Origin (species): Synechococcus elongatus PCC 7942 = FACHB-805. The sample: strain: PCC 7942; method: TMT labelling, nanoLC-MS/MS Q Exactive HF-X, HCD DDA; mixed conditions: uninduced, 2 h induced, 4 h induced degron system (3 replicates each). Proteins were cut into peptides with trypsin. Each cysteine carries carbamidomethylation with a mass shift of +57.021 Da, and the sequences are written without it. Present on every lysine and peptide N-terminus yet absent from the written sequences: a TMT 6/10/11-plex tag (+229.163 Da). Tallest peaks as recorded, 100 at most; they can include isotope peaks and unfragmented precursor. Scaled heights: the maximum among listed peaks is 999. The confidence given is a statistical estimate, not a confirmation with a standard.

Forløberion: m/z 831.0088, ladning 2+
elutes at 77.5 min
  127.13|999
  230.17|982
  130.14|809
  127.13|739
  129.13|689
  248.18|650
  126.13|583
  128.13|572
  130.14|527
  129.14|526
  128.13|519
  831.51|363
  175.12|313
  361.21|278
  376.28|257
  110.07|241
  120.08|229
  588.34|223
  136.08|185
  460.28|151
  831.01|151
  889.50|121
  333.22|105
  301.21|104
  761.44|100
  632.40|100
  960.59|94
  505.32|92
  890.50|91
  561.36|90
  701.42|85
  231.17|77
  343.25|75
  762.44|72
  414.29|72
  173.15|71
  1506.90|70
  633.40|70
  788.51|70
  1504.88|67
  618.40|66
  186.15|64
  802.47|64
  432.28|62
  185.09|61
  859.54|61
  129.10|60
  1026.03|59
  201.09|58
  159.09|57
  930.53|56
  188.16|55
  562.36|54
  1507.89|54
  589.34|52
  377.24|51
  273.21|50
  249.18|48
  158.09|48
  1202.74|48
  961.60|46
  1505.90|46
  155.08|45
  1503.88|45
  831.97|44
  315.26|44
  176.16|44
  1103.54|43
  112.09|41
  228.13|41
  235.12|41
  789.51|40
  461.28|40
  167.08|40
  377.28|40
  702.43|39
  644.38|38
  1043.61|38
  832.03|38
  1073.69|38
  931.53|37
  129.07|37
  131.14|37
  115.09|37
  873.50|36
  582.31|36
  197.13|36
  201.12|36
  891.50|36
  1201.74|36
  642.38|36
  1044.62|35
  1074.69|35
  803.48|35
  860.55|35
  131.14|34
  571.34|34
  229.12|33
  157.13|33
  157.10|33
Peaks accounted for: 376.28 [y1], 505.32 [y2], 618.40 [y3], 788.51 [y5], 859.54 [y6], 960.59 [y7], 1073.69 [y8], 1201.74 [y9], 361.21 [b1], 460.28 [b2], 588.34 [b3], 701.42 [b4], 802.47 [b5], 873.50 [b6], 930.53 [b7], 1043.61 [b8], 333.22 [a1], 432.28 [a2], 831.01 [precursor^2], 230.17 [tag ion], 126.13 [tag reporter], 127.13 [tag reporter], 127.13 [tag reporter], 128.13 [tag reporter], 128.13 [tag reporter], 129.13 [tag reporter], 129.14 [tag reporter], 130.14 [tag reporter], 130.14 [tag reporter], 131.14 [tag reporter], 131.14 [tag reporter], 231.17 [tag ion iso1], 377.28 [y1 iso1], 461.28 [b2 iso1], 589.34 [b3 iso1], 702.43 [b4 iso1], 789.51 [y5 iso1], 803.48 [b5 iso1], 860.55 [y6 iso1], 931.53 [b7 iso1], 961.60 [y7 iso1], 1044.62 [b8 iso1], 1074.69 [y8 iso1], 1202.74 [y9 iso1]
Assignment: MVQLTAGLLEK
Posterior probability: 0.99
PTMs: only the fixed ones
Matched intensity: 67%
Cleavages seen: 10 of 10
Protein: PRC-barrel domain-containing protein (Synpcc7942_2044, Q31LJ5)
Order taken from the database: none